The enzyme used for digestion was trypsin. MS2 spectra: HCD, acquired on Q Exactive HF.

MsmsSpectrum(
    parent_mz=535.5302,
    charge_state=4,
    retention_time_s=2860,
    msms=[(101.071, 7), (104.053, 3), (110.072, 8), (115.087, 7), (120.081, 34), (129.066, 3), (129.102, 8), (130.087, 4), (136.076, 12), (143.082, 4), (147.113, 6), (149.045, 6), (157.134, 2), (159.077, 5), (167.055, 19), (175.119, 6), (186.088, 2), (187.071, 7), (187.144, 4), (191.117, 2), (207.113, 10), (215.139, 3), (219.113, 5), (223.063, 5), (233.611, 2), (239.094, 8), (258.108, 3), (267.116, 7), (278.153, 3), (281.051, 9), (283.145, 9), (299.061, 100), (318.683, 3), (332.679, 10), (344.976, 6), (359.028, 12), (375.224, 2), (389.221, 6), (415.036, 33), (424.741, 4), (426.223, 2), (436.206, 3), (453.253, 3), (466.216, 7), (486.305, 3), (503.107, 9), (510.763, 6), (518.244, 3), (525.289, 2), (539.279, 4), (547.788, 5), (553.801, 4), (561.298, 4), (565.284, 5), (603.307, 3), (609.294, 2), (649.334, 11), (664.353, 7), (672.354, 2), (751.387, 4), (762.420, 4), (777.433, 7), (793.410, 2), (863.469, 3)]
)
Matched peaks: y1 +K = 147.11 | y2 +M = 278.15 | y6 = 649.33 | y7 +L = 762.42 | y8 +T = 863.47 | b4 = 466.22 | b4 2+ = 233.61 | b5 +V = 565.28 | b5 2+ = 283.15 | b6 +V = 664.35 | b6 2+ = 332.68 | b7 +I = 777.43 | b7 2+ = 389.22 | b8 2+ +A = 424.74 | b9 2+ +G = 453.25 | b10 2+ +D = 510.76 | b11 2+ +G = 539.28 | b12 2+ +Q = 603.31 | b13 3+ +A = 426.22 | y1-H2O = 129.10 | y1-NH3 = 130.09 | y12-NH3 2+ = 609.29 | imm(Q) = 101.07 | imm(M) = 104.05 | imm(H) = 110.07
Peptide matches:
1) RN[Deamidated]GHVVIAGDGQATLGNTVMK (highly likely)
Formula: C89H151N29O30S | Precursor mass error: +0.7 ppm | Matched intensity: 28% | Cleavages seen: 14 of 20 | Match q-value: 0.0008 | Residues the ladder does not order: R1-H4, G16-V19